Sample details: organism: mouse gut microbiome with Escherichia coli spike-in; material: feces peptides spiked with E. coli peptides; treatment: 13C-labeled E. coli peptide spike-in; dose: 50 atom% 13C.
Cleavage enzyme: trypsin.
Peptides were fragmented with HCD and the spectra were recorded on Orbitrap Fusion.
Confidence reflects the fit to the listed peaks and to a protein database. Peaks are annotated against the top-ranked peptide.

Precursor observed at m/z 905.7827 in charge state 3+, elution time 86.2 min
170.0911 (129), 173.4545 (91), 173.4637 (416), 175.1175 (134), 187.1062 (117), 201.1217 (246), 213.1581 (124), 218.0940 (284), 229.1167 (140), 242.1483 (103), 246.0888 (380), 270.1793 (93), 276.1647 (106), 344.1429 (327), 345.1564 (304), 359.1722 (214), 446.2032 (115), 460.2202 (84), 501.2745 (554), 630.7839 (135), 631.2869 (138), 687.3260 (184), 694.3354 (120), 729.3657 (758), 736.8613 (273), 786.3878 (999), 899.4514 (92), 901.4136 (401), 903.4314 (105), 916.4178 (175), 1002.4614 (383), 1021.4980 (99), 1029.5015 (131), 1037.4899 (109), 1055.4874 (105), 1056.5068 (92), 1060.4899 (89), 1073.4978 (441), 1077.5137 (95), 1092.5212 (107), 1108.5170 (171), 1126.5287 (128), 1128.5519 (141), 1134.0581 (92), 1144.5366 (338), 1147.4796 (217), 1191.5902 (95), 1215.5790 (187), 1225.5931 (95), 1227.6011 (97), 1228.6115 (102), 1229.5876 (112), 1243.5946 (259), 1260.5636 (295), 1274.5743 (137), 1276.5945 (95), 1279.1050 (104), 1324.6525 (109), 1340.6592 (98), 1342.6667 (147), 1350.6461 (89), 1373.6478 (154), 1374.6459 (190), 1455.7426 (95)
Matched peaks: none made
Putative peptide: not identified
Precursor neutral mass: 2714.326 Da